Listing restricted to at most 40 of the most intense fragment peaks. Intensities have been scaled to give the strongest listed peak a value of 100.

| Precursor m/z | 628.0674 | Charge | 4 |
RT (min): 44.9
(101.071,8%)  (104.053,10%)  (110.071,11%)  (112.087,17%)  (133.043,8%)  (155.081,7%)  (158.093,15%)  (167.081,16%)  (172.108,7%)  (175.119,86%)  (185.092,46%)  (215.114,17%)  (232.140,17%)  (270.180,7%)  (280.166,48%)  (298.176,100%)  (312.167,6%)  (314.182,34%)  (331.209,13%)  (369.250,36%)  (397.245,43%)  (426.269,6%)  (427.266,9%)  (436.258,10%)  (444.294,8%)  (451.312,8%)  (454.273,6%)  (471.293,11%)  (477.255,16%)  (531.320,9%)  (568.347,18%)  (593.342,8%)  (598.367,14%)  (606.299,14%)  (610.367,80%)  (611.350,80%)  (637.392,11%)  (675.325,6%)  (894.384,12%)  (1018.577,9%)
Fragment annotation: 451.31 [y1 +K[+304.2054]] | 637.39 [y2 +W] | 1018.58 [y5 +PFH] | 477.26 [b2 +[+304.2054]-GD] | 606.30 [b3 +E] | 894.38 [b5 +C[+57.0215]Q] | 101.07 [imm Q] | 104.05 [imm M] | 110.07 [imm H] | 133.04 [imm C(cam)]
Candidate: [+304.2054]-GDEC[+57.0215]QMLGPAQPFHWK[+304.2054]
Confidence: 90%
Formula: C98[13C]14H169N29[15N]2O30S2 | Bonds covered: 6 of 15 | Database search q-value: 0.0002 | Residues whose order the peaks leave open: G1-D2, C4-Q5, M6-Q11, P12-H14

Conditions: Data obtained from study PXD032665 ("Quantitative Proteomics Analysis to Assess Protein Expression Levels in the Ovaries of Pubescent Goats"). The specimen is from Capra hircus. Recorded for this sample: strain: Anhui white goat; material: ovary; itraq mix: prepubertal and pubertal ovaries. Peptides were generated by digestion with trypsin. Spectra from Q Exactive HF.